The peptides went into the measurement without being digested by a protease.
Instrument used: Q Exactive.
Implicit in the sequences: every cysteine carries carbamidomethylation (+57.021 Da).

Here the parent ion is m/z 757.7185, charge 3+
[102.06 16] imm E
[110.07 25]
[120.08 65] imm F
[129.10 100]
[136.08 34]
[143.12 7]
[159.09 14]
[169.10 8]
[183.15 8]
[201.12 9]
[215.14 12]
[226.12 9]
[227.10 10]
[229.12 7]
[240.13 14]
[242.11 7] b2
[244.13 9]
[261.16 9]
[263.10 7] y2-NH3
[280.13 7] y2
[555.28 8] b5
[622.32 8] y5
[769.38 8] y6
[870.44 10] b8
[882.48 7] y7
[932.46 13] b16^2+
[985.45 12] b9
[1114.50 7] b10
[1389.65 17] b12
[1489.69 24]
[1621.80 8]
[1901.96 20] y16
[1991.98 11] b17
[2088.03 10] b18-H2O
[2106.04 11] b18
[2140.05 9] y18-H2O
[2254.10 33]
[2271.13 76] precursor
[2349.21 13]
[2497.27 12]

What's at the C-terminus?
Phenylalanine, i.e. F.

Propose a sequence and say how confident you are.
(ac)-AQKGQLSDDEKFLFVDKNF 0.99